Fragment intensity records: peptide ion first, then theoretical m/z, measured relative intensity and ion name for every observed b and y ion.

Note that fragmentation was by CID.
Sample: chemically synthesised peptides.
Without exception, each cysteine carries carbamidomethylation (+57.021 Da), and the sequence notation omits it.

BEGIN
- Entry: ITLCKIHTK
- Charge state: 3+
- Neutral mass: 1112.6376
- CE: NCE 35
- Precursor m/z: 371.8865
m/z, Relative, Annotation
147.113, 0.03, y1
215.139, 0.13, b2
248.160, 0.02, y2
313.703, 0.03, y5 2+
328.223, 0.02, b3
365.220, 0.02, b6 2+
385.219, 0.04, y3
393.718, 0.10, y6 2+
433.749, 0.03, b7 2+
450.260, 0.76, y7 2+
484.273, 0.05, b8 2+
488.254, 0.01, b4
498.303, 0.02, y4
500.784, 1.00, y8 2+
626.398, 0.02, y5
786.429, 0.01, y6
END

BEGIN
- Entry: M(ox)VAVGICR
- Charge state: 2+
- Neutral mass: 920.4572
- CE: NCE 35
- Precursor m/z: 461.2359
m/z, Relative, Annotation
175.119, 0.03, y1
247.111, 0.31, b2
318.148, 0.64, b3
335.150, 0.13, y2
338.184, 0.04, y6 2+
417.217, 0.39, b4
448.234, 0.08, y3
474.238, 0.03, b5
505.255, 1.00, y4
587.322, 0.07, b6
604.324, 0.72, y5
675.361, 1.00, y6
747.353, 0.03, b7
774.429, 0.04, y7
END

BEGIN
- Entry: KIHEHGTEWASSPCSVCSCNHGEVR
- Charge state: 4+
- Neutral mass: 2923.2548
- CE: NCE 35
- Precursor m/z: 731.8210
m/z, Relative, Annotation
274.187, 0.06, y2
373.517, 0.01, b9 3+
379.245, 0.03, b3
402.212, 0.02, b7 2+
403.230, 0.02, y3
436.196, 0.02, y7 2+
455.218, 0.01, b12 3+
460.251, 0.05, y4
466.733, 0.08, b8 2+
479.712, 0.02, y8 2+
488.864, 0.02, y12 3+
508.288, 0.03, b4
521.215, 0.27, y13 3+
550.226, 0.06, y14 3+
559.727, 0.23, y9 2+
569.923, 0.02, b15 3+
595.291, 0.48, b10 2+
597.310, 0.05, y5
609.261, 0.05, y10 2+
638.807, 0.20, b11 2+
645.347, 0.08, b5
652.777, 0.07, y11 2+
656.289, 0.05, b17 3+
664.942, 0.17, y17 3+
682.323, 0.41, b12 2+
685.300, 0.02, b18 3+
702.368, 0.05, b6
711.353, 0.05, y6
741.639, 0.02, y19 3+
760.646, 0.04, y20 3+
776.658, 0.02, b20 3+
781.319, 1.00, y13 2+
803.416, 0.04, b7
806.332, 0.06, y21 3+
810.865, 0.03, b14 2+
822.344, 0.01, b21 3+
824.835, 0.28, y14 2+
841.351, 0.01, b22 3+
849.346, 0.03, y22 3+
854.381, 0.05, b15 2+
868.351, 0.67, y15 2+
871.384, 0.03, y7
884.366, 0.08, b23 3+
895.033, 0.16, y23 3+
903.869, 0.28, y16 2+
917.388, 0.02, b24 3+
932.458, 0.14, b8
958.416, 0.04, y8
983.930, 0.04, b17 2+
996.909, 0.27, y17 2+
1061.430, 0.04, y18 2+
1118.447, 0.07, y9
1140.465, 0.02, y20 2+
1189.575, 0.04, b10
1276.607, 0.01, b11
1304.547, 0.01, y11
1363.639, 0.03, b12
END

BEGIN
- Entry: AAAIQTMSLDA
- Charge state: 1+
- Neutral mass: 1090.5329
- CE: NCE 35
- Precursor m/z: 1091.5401
m/z, Relative, Annotation
455.261, 0.05, b5
536.238, 0.01, y5
556.309, 0.07, b6
637.286, 0.12, y6
687.349, 0.26, b7
765.345, 0.12, y7
774.381, 0.25, b8
878.429, 0.06, y8
887.466, 0.69, b9
949.466, 0.02, y9
1002.492, 1.00, b10
END

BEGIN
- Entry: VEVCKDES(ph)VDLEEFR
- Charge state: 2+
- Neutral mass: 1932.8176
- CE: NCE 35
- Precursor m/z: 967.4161
m/z, Relative, Annotation
322.187, 0.28, y2
328.187, 0.05, b3
451.230, 0.32, y3
454.230, 0.02, y7 2+
488.217, 0.12, b4
580.273, 0.31, y4
616.312, 0.09, b5
659.764, 0.02, y10 2+
677.783, 0.01, b11 2+
693.357, 1.00, y5
723.811, 0.05, y11 2+
731.339, 0.36, b6
742.305, 0.01, b12 2+
803.826, 0.11, y12 2+
806.826, 0.03, b13 2+
808.384, 0.73, y6
853.361, 0.36, y13 2+
860.382, 0.34, b7
907.452, 0.34, y7
917.882, 0.05, y14 2+
1074.450, 0.23, y8
1126.449, 0.07, b9
1203.493, 0.06, y9
1241.476, 0.25, b10
1318.520, 0.27, y10
1354.560, 0.07, b11
1446.615, 0.08, y11
1483.602, 0.09, b12
1606.646, 0.01, y12
1612.645, 0.09, b13
1759.713, 0.06, b14
END

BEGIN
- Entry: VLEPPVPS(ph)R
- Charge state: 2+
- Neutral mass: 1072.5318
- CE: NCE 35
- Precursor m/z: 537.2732
m/z, Relative, Annotation
175.119, 0.01, y1
213.160, 0.32, b2
269.623, 0.02, y4 2+
342.202, 0.39, b3
366.676, 0.24, y6 2+
431.197, 0.14, y7 2+
439.255, 0.26, b4
487.739, 0.01, y8 2+
635.376, 0.20, b6
732.429, 1.00, b7
861.387, 0.04, y7
899.427, 0.01, b8
END

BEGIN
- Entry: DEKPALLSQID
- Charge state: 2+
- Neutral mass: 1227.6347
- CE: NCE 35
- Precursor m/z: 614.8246
m/z, Relative, Annotation
245.077, 0.03, b2
247.129, 0.11, y2
373.172, 0.09, b3
375.187, 0.04, y3
384.219, 0.02, b7 2+
427.735, 0.03, b8 2+
462.219, 0.67, y4
491.764, 0.15, b9 2+
492.790, 0.05, y9 2+
541.262, 0.23, b5
548.306, 0.84, b10 2+
557.311, 0.03, y10 2+
575.304, 0.24, y5
654.346, 0.31, b6
688.388, 0.06, y6
767.430, 1.00, b7
854.462, 0.10, b8
856.477, 0.35, y8
982.520, 0.41, b9
984.572, 0.10, y9
END

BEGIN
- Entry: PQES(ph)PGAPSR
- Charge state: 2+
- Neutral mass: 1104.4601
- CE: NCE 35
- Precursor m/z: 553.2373
m/z, Relative, Annotation
226.119, 0.06, b2
355.161, 0.05, b3
359.204, 0.13, y3
430.241, 0.02, y4
504.711, 1.00, y9 2+
522.160, 0.03, b4
584.315, 0.24, y6
747.271, 0.01, b7
751.313, 0.03, y7
880.356, 0.04, y8
END

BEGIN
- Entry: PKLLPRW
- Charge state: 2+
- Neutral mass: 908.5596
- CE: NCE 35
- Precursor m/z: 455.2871
m/z, Relative, Annotation
205.097, 0.03, y1
226.155, 0.34, b2
226.665, 0.04, b4 2+
339.239, 0.21, b3
353.242, 0.06, b6 2+
361.198, 0.02, y2
406.761, 0.27, y6 2+
571.335, 0.35, y4
684.419, 1.00, y5
705.477, 0.02, b6
812.514, 0.04, y6
END

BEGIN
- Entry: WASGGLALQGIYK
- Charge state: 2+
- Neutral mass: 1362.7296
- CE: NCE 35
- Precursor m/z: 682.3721
m/z, Relative, Annotation
258.124, 0.16, b2
310.176, 0.22, y2
345.156, 0.11, b3
402.177, 0.02, b4
423.260, 0.03, y3
459.199, 0.04, b5
480.282, 0.32, y4
481.787, 0.05, y9 2+
553.814, 0.28, y11 2+
572.283, 0.23, b6
589.332, 0.06, y12 2+
608.340, 0.30, y5
643.320, 0.16, b7
721.424, 0.47, y6
756.404, 0.12, b8
792.461, 0.79, y7
884.462, 0.17, b9
905.545, 0.17, y8
941.484, 0.03, b10
962.567, 0.17, y9
1019.588, 0.33, y10
1054.568, 0.20, b11
1106.620, 1.00, y11
1177.658, 0.09, y12
1217.631, 0.09, b12
END

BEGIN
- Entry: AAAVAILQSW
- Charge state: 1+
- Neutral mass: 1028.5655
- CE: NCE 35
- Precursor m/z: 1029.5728
m/z, Relative, Annotation
313.187, 0.02, b4
384.224, 0.09, b5
420.188, 0.01, y3
497.308, 0.41, b6
533.272, 0.08, y4
610.392, 0.60, b7
646.356, 0.08, y5
717.393, 0.08, y6
738.451, 0.58, b8
816.461, 0.06, y7
825.483, 1.00, b9
887.499, 0.06, y8
END

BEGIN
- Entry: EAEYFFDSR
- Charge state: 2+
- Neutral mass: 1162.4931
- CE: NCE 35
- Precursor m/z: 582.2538
m/z, Relative, Annotation
201.087, 0.02, b2
262.151, 0.15, y2
330.130, 0.05, b3
377.178, 0.43, y3
417.693, 0.05, y6 2+
482.214, 0.05, y7 2+
493.193, 0.04, b4
524.246, 1.00, y4
640.261, 0.08, b5
671.315, 0.92, y5
787.330, 0.03, b6
834.378, 0.31, y6
902.357, 0.05, b7
963.421, 0.10, y7
END